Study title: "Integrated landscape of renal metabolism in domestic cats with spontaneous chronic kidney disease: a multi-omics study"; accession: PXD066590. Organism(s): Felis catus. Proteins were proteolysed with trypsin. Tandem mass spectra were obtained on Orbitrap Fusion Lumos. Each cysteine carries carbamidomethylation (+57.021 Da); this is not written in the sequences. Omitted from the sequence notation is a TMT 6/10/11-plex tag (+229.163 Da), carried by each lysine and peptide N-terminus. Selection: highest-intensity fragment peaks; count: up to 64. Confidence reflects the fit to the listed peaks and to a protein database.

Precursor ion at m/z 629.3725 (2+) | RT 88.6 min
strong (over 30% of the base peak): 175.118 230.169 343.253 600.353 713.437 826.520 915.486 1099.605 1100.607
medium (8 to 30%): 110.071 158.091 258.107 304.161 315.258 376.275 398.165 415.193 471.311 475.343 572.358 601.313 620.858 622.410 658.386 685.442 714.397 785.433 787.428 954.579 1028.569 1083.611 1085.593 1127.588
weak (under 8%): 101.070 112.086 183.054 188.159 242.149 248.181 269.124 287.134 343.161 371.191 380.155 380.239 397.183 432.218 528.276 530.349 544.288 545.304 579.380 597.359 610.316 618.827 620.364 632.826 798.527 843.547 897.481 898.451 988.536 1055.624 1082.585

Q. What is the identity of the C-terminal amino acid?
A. It is arginine (R).

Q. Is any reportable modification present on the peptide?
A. No reportable modification.

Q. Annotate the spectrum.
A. y1 at 175.118; y2 at 304.161; y3 at 432.218; y4 at 545.304; y5 at 658.386; y6 at 787.428; y7 at 915.486; b1 at 343.253; b2 at 471.311; b3 at 600.353; b4 at 713.437; b5 at 826.520; b6 at 954.579; b7 at 1083.611; y1-NH3 at 158.091; y2-NH3 at 287.134; y3-NH3 at 415.193; y4-NH3 at 528.276; y7-H2O at 897.481; y7-NH3 at 898.451; a1 at 315.258; a3 at 572.358; a4 at 685.442; a5 at 798.527; a7 at 1055.624; precursor-H2O++ at 620.364; precursor-NH3++ at 620.858; IQ internal at 242.149; QE internal at 258.107; QEI internal at 371.191; Q immonium at 101.070; R-NH3 immonium at 112.086; intact tag at 230.169

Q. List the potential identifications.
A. LQEIIQER, 99%

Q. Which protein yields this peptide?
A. FAD/NAD(P)-binding domain-containing protein (CBLIF, A0ABI7X8H4), residues 323 to 330.